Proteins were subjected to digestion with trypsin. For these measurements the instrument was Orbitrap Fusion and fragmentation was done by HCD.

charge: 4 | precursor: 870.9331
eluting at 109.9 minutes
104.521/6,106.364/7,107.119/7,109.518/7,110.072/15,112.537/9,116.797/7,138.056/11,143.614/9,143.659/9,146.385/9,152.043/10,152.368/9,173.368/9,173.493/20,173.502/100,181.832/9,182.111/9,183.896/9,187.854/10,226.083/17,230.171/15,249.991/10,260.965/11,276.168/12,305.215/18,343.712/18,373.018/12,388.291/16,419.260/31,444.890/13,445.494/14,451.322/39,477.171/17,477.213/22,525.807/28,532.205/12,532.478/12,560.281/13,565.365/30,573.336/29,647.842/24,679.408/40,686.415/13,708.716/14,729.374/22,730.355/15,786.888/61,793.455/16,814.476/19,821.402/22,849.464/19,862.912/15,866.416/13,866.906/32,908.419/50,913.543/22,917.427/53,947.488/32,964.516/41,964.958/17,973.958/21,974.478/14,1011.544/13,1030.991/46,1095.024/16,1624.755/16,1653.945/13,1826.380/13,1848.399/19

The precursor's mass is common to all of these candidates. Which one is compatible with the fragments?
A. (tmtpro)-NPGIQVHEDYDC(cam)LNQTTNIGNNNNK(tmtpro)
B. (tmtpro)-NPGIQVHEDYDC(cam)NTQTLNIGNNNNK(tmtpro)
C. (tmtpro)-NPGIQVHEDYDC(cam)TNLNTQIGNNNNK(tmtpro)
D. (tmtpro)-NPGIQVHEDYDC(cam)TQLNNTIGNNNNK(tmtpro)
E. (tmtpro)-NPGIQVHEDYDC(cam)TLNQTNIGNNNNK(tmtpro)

E, (tmtpro)-NPGIQVHEDYDC(cam)TLNQTNIGNNNNK(tmtpro). In terms of matched b and y ions, the counts are 16 for A, 15 for B, 17 for C, 17 for D and 19 for E.

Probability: 0.99
Labelled peaks: 110.072 is H immonium | 305.215 is tag ion | 419.260 is b1 | 451.322 is y1 | 525.807 is b7^2 | 565.365 is y2 | 573.336 is b3 | 647.842 is b9^2 | 679.408 is y3 | 686.415 is b4 | 729.374 is b10^2 | 786.888 is b11^2 | 793.455 is y4 | 814.476 is b5 | 866.906 is b12^2 | 908.419 is b13-H2O^2 | 913.543 is b6 | 917.427 is b13^2 | 947.488 is y6-NH3 | 964.516 is y6 | 964.958 is b14-H2O^2 | 973.958 is b14^2 | 1030.991 is b15^2 | 1095.024 is b16^2